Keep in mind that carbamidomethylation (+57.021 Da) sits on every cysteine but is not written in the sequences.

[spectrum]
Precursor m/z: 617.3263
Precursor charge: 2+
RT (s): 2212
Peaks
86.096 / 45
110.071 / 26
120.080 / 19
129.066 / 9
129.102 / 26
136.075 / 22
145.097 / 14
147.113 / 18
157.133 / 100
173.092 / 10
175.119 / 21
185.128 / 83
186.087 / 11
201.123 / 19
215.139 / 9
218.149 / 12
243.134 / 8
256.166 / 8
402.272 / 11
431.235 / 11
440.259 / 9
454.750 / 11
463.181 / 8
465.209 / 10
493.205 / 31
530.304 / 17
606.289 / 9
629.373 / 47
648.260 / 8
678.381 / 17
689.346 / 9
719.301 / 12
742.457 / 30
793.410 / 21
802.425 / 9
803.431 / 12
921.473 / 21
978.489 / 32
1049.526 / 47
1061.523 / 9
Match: ALAGGADFEAIAK (confident)
Modifications: none | Theoretical neutral mass: 1232.6401 Da | Mass error: -1.7 ppm | Share of listed intensity explained: 60% | Bonds covered: 8 of 12 | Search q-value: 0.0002 | Measured neutral mass: 1232.638 Da | Stretches of unproven order: A1-L2, G5-A6, F8-E9, A10-I11
Marked peaks: y1 (147.113) | y2 (218.149) | y4 (402.272) | y6 (678.381) | y7 (793.410) | y9 (921.473) | y10 (978.489) | y11 (1049.526) | b2 (185.128) | b3 (256.166) | y1-18 (129.102) | y2-17 (201.123) | a2 (157.133) | AG internal (129.066) | AGG internal (186.087) | ADFE internal (463.181) | imm L/I (86.096) | imm F (120.080)

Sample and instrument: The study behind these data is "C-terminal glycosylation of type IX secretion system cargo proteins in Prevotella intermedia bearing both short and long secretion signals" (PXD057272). Sample source (organism): Prevotella intermedia ATCC 25611 = DSM 20706. Sample conditions: strain: ATCC 25611; medium: brain-heart infusion and tryptic soy broth with hemin, vitamin K and cysteine; time: 24 h growth. Protease for the digest: trypsin. The data come from Orbitrap Fusion Lumos.